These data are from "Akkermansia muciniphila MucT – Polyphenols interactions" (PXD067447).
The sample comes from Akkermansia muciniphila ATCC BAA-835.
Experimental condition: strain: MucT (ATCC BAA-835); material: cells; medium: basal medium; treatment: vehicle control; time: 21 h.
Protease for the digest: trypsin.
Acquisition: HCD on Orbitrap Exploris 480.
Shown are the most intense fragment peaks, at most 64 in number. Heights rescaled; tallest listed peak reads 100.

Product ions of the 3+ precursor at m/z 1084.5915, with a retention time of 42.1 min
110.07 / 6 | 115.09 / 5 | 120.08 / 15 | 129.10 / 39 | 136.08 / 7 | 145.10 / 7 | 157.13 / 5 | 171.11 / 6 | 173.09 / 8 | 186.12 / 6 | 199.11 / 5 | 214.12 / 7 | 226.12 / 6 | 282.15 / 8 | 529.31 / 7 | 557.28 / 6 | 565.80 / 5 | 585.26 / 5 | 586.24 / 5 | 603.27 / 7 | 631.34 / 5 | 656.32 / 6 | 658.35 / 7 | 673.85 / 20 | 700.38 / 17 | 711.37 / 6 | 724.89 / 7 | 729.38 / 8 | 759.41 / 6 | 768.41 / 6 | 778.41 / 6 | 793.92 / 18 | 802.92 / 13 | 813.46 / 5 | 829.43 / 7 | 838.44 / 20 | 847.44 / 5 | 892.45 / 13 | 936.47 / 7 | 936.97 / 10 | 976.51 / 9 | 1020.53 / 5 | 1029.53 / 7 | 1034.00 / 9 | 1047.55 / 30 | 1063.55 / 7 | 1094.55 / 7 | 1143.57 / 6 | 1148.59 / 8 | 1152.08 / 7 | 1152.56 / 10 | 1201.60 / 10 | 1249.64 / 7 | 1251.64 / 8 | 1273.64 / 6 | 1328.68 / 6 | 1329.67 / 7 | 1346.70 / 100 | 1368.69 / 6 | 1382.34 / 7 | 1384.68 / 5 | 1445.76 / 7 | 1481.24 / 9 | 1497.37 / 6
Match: AVGSLETAYKPFLASSALVPTTPTAFQNELK
Assignment confidence: fairly high
Modified residues: none
Formula: C149H235N35O46
Calculated monoisotopic mass: 3250.7125 Da
Error: +12.3 ppm
Share of listed intensity explained: 61%
Cleavages seen: 15 of 30
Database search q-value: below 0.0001
Protein: Uncharacterized protein (Amuc_1100, B2UR41)
Protein positions: 78-108
Protein's organism: Akkermansia muciniphila
Observed mass: 3250.753 Da
Order not fixed by the main ion series: A1-V2, G3-T7, P11-A14, S16-A17, P23-A25, Q27-K31
Assignments:
110.07 / 6 <?> | 115.09 / 5 <?> | 120.08 / 15 <Imm-F> | 129.10 / 39 <y1-H2O> | 136.08 / 7 <Imm-Y> | 145.10 / 7 <TA-CO internal> | 157.13 / 5 <?> | 171.11 / 6 <b2> | 173.09 / 8 <TA internal> | 186.12 / 6 <?> | 199.11 / 5 <PT internal> | 214.12 / 7 <?> | 226.12 / 6 <?> | 282.15 / 8 <?> | 529.31 / 7 <?> | 557.28 / 6 <?> | 565.80 / 5 <y10-H2O++> | 585.26 / 5 <?> | 586.24 / 5 <?> | 603.27 / 7 <?> | 631.34 / 5 <y5> | 656.32 / 6 <?> | 658.35 / 7 <b7> | 673.85 / 20 <y12++> | 700.38 / 17 <?> | 711.37 / 6 <b8-H2O> | 724.89 / 7 <b14++> | 729.38 / 8 <b8> | 759.41 / 6 <b15-H2O++> | 768.41 / 6 <b15++> | 778.41 / 6 <y6> | 793.92 / 18 <?> | 802.92 / 13 <b16-H2O++> | 813.46 / 5 <?> | 829.43 / 7 <?> | 838.44 / 20 <b17-H2O++> | 847.44 / 5 <b17++> | 892.45 / 13 <b9> | 936.47 / 7 <?> | 936.97 / 10 <?> | 976.51 / 9 <?> | 1020.53 / 5 <b10> | 1029.53 / 7 <y9-H2O> | 1034.00 / 9 <?> | 1047.55 / 30 <y9> | 1063.55 / 7 <?> | 1094.55 / 7 <?> | 1143.57 / 6 <?> | 1148.59 / 8 <y10> | 1152.08 / 7 <?> | 1152.56 / 10 <?> | 1201.60 / 10 <?> | 1249.64 / 7 <y11> | 1251.64 / 8 <?> | 1273.64 / 6 <?> | 1328.68 / 6 <y12-H2O> | 1329.67 / 7 <y12-NH3> | 1346.70 / 100 <y12> | 1368.69 / 6 <?> | 1382.34 / 7 <?> | 1384.68 / 5 <?> | 1445.76 / 7 <y13> | 1481.24 / 9 <?> | 1497.37 / 6 <?>